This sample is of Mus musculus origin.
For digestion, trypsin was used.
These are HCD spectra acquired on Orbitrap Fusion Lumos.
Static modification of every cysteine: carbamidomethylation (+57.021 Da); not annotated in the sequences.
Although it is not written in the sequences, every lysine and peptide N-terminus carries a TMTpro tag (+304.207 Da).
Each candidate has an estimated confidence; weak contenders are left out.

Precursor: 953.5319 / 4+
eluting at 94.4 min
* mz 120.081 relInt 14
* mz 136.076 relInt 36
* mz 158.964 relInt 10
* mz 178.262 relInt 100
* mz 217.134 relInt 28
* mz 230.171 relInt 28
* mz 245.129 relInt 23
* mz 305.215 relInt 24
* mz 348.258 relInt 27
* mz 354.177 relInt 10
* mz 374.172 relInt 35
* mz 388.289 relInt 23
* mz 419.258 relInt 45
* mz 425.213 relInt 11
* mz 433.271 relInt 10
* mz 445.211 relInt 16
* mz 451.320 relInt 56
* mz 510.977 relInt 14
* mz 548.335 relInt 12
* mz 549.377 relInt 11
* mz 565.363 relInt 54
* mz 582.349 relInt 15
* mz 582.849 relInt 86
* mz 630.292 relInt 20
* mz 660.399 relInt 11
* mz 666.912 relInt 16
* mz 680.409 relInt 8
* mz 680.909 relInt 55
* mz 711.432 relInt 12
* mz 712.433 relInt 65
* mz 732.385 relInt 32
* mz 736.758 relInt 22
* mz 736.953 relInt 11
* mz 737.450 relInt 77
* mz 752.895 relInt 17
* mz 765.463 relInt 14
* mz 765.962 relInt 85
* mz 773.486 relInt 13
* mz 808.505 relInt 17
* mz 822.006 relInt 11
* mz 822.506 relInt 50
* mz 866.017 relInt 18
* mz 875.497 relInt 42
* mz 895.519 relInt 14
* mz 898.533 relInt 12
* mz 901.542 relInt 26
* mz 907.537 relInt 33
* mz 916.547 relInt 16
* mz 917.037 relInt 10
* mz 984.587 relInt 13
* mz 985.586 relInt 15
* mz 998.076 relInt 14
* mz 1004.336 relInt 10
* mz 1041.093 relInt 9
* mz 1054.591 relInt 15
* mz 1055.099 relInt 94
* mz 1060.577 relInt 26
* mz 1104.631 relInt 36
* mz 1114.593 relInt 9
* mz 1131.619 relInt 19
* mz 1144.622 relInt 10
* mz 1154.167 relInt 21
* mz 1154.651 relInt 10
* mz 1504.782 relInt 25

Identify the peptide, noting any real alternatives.
NPTDKPVIGISTYNVVPFEAGQYFNK
ID confidence: very strong, 99%

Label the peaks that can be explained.
120.081 -> F immonium; 136.076 -> Y immonium; 217.134 -> internal-PF-CO; 245.129 -> internal-PF; 305.215 -> intact tag; 374.172 -> internal-PFE; 419.258 -> b(1)+; 445.211 -> internal-PFEA; 451.320 -> y(1)+; 548.335 -> y(2)-NH3+; 565.363 -> y(2)+; 582.849 -> b(5)++; 630.292 -> internal-PFEAGQ; 680.909 -> b(7)++; 712.433 -> y(3)+; 732.385 -> b(4)+; 737.450 -> b(8)++; 752.895 -> y(10)++; 765.962 -> b(9)++; 822.506 -> b(10)++; 866.017 -> b(11)++; 875.497 -> y(4)+; 907.537 -> b(12)-H2O++; 916.547 -> b(12)++; 998.076 -> b(13)++; 1055.099 -> b(14)++; 1060.577 -> y(6)+; 1104.631 -> b(15)++; 1114.593 -> y(7)-NH3+; 1131.619 -> y(7)+; 1154.167 -> b(16)++; 1504.782 -> y(10)+

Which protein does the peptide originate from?
Cytochrome c oxidase assembly protein COX11, mitochondrial (Cox11, Q6P8I6), residues 188 to 213.

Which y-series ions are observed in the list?
y1, y2, y3, y4, y6, y7 and y10.

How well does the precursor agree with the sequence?
The theoretical m/z is 953.5276, which gives an error of +4.5 ppm.